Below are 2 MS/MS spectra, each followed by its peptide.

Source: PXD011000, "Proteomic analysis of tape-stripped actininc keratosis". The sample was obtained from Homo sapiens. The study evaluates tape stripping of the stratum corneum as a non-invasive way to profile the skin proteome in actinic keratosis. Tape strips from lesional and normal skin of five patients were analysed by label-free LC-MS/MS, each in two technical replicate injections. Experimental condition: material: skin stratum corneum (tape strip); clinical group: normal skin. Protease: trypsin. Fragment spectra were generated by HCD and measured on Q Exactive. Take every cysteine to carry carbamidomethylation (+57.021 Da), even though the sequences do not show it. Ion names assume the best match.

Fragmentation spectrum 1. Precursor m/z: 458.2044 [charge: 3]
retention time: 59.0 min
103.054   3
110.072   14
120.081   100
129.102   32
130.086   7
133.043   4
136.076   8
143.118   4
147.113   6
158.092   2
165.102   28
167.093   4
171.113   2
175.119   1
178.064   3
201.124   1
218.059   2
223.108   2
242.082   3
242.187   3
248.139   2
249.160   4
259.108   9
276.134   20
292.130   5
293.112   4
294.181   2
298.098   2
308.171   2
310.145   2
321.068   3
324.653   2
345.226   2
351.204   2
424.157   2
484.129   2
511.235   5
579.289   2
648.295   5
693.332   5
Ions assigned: 147.113: y1; 294.181: y2; 351.204: y3; 511.235: y4; 648.295: y5; 324.653: y5^2+; 129.102: y1-H2O; 130.086: y1-NH3; 218.059: int. CG; 298.098: int. HC; 321.068: int. CC; 110.072: H immonium; 120.081: F immonium; 133.043: C(cam) immonium; 136.076: Y immonium
Possible sequences:
1. KCCYLHCGFK: near certain
Modifications: only the fixed ones | Precursor mass error: +2.0 ppm | Source protein: WAP four-disulfide core domain protein 12 (WFDC12, Q8WWY7)

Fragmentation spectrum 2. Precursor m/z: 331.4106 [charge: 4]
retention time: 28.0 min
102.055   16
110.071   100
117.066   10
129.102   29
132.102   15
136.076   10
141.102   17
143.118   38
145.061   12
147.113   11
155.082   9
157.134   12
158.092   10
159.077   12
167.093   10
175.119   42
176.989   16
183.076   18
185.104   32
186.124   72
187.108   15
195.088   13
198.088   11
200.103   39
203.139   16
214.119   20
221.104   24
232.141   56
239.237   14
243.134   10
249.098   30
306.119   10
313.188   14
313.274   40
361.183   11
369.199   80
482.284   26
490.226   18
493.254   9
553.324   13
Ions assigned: 175.119: y1; 232.141: y2; 369.199: y3; 185.104: y3^2+; 482.284: y4; 553.324: y5; 158.092: y1-NH3; 198.088: b2-H2O; 117.066: int. SG-CO; 145.061: int. SG; 159.077: int. SA; 167.093: int. HG-CO; 195.088: int. HG; 102.055: E immonium; 110.071: H immonium
Possible sequences:
1. SQHGESGSAIHGR: near certain
Modifications: none | Precursor mass error: +0.7 ppm | Source protein: Filaggrin-2 (FLG2, Q5D862)